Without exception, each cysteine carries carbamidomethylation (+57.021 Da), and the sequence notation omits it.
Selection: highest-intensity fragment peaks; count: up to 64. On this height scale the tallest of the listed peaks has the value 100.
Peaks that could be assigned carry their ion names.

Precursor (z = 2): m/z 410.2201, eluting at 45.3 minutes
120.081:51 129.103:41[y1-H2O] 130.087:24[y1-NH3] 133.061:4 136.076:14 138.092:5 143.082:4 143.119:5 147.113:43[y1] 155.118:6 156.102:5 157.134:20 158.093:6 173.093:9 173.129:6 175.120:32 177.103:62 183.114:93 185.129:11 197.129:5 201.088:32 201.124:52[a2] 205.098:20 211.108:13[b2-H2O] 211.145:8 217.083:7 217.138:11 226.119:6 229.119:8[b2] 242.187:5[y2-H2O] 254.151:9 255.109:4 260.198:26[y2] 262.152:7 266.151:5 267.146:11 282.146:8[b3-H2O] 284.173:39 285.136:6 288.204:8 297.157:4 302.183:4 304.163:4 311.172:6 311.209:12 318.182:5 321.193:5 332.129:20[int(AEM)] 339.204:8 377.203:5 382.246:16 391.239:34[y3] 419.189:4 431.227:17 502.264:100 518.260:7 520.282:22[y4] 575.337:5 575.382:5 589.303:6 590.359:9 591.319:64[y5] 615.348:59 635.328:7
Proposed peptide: EVAEMLK, probability 99%
Mods: none
Elemental formula: C35H62N8O12S
Calculated mass: 818.4208 Da
Mass error: +5.9 ppm
Explained intensity: 31%
Protein's organism: Homo sapiens
Precursor neutral mass: 818.426 Da

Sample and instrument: Sample source (organism): Homo sapiens. Peptides were generated by digestion with trypsin. The instrument was Q Exactive, and the fragmentation method was HCD.